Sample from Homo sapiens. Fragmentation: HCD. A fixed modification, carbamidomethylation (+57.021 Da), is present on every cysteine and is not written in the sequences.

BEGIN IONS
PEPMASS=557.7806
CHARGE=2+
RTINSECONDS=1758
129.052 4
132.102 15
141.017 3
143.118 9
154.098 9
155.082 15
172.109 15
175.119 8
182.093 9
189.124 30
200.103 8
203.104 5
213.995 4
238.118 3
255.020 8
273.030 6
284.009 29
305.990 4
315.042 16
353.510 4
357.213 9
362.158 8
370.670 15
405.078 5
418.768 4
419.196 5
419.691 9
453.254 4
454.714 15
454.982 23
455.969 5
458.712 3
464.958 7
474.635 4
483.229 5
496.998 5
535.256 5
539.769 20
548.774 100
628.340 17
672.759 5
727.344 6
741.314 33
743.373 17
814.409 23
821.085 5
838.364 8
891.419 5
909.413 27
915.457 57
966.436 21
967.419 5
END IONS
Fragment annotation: 132.102 = y1, 189.124 = y2, 357.213 = y4, 628.340 = y6, 743.373 = y7, 814.409 = y8, 915.457 = y9, 200.103 = b2, 182.093 = b2-H2O, 741.314 = b7-NH3, 370.670 = b7-H2O^2, 838.364 = b8-NH3, 419.196 = b8-H2O^2, 419.691 = b8-NH3^2, 909.413 = b9-NH3, 454.714 = b9-H2O^2, 966.436 = b10-NH3, 483.229 = b10-H2O^2, 172.109 = a2, 548.774 = prec-H2O^2
Possible identities:
1) QATADRDPAGL (almost certain)
PTMs: none
Chemical formula: C45H75N15O18
Calculated monoisotopic mass: 1113.5415 Da
Error: +4.7 ppm
Bond coverage: 7 of 10
Taxon: Homo sapiens
Residues whose order the peaks leave open: Q1-A2, R6-D7, P8-A9